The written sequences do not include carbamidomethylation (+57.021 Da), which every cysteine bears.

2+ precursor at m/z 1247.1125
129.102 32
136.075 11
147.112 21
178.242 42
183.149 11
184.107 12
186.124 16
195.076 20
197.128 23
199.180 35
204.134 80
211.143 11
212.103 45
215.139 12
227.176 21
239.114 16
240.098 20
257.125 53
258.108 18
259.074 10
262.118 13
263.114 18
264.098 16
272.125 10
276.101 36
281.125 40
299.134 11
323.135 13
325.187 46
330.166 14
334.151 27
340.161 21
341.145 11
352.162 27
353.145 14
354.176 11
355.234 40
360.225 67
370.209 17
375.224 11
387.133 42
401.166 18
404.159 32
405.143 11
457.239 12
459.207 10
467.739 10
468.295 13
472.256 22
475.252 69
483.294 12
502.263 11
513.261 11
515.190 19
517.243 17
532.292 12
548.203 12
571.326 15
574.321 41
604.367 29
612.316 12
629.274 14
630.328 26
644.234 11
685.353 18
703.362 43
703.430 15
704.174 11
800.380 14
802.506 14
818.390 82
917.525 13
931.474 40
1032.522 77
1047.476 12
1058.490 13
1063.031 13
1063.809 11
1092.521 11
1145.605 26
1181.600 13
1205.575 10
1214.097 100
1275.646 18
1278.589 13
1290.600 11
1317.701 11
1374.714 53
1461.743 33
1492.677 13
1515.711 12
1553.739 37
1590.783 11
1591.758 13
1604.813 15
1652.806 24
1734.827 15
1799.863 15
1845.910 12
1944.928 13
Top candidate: NPSAPLNFVYDENDDVVTKVEK, 99%
Mods: none; Formula: C110H169N27O39; Monoisotopic mass: 2492.2071 Da; Mass error: +1.3 ppm; Matched intensity: 21%; Protein match: Formate--tetrahydrofolate ligase (fhs, A0A2D3NBK1); Protein positions: 429-450; Neutral mass: 2492.210 Da; Residues whose order the peaks leave open: N1-P2, A4-N7, Y10-D11, E12-D14, T18-K19, V20-E21
Peak annotations: 129.102 = y1-H2O, 136.075 = Imm-Y, 147.112 = y1, 184.107 = a2, 195.076 = b2-NH3, 212.103 = b2, 281.125 = b3-H2O, 299.134 = b3, 352.162 = b4-H2O, 353.145 = b4-NH3, 375.224 = y3, 604.367 = y5, 703.430 = y6, 802.506 = y7, 818.390 = y14-NH3^2+, 917.525 = y8, 1275.646 = y11, 1553.739 = y13, 1652.806 = y14, 1799.863 = y15

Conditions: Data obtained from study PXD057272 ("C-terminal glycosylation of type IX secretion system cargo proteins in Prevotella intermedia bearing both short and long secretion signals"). The sample was obtained from Prevotella intermedia ATCC 25611 = DSM 20706. Recorded for this sample: strain: ATCC 25611; medium: brain-heart infusion and tryptic soy broth with hemin, vitamin K and cysteine; time: 24 h growth. Digestion enzyme: trypsin. Spectra from Orbitrap Fusion Lumos.